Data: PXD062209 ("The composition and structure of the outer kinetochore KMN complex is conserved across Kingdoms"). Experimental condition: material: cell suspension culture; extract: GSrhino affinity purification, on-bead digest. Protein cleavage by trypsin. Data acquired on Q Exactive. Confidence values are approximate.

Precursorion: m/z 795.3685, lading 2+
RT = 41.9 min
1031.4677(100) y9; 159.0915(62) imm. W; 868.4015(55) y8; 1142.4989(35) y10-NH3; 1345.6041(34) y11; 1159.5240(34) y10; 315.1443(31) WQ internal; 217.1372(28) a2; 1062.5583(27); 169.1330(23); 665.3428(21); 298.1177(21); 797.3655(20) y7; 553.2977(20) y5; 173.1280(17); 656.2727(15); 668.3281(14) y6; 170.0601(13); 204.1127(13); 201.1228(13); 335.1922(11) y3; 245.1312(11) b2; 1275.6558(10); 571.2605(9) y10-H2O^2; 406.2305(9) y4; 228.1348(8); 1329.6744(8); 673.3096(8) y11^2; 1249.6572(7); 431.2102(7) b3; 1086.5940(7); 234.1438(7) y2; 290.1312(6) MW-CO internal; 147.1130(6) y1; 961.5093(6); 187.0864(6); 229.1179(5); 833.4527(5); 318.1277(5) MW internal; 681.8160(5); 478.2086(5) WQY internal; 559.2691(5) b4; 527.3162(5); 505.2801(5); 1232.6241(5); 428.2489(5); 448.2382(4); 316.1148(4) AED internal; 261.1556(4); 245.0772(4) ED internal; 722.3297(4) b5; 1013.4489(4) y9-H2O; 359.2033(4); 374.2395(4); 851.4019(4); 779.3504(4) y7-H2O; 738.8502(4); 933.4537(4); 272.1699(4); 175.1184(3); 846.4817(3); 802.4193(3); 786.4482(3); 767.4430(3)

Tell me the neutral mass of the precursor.
The calculation (m/z − 1.00728) × 2 returns 1588.722 Da.

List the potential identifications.
LMWQYAEDFATSK
Confidence: almost certain, 99%

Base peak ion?
m/z 1031.4677, ion y9, the last 9 residues (YAEDFATSK), charge 1+.

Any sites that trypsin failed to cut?
No missed cleavages.